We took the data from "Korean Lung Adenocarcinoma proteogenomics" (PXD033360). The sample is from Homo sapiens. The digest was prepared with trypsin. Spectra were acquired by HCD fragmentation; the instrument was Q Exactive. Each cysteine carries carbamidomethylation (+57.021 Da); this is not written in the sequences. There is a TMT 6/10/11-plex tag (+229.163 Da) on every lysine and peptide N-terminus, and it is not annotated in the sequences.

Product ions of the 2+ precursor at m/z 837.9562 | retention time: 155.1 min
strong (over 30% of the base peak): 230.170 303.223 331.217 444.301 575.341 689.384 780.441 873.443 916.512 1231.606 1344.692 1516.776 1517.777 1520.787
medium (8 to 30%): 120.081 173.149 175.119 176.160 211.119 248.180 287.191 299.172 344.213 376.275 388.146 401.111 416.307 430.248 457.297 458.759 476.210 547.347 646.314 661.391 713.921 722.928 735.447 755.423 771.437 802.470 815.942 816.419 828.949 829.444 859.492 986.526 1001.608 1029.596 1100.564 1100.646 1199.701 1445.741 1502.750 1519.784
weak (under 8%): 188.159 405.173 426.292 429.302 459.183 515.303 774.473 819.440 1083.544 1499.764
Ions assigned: 230.170 -> tag ion, 299.172 -> internal-GGLA, 303.223 -> a1+, 331.217 -> b1+, 388.146 -> y3-NH3+, 405.173 -> y3+, 416.307 -> a2+, 426.292 -> b2-H2O+, 444.301 -> b2+, 459.183 -> y4-NH3+, 476.210 -> y4+, 547.347 -> a3+, 575.341 -> b3+, 646.314 -> y6+, 661.391 -> a4+, 689.384 -> b4+, 713.921 -> b12++, 771.437 -> b13++, 774.473 -> a5+, 802.470 -> b5+, 816.419 -> y8+, 828.949 -> prec-H2O++, 829.444 -> prec-NH3++, 859.492 -> b6+, 873.443 -> y9+, 916.512 -> b7+, 986.526 -> y10+, 1029.596 -> b8+, 1083.544 -> y11-NH3+, 1100.564 -> y11+, 1199.701 -> b10+, 1231.606 -> y12+, 1344.692 -> y13+
ID: TLMNLGGLAVARDD (99%)
PTMs: only the fixed ones
Formula: C68[13C]4H124N19[15N]O23S
Calculated mass: 1673.8973 Da
Matched intensity: 61%
Bond coverage: 12 of 13
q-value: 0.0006
Protein's organism: Homo sapiens
Measured neutral mass: 1673.898 Da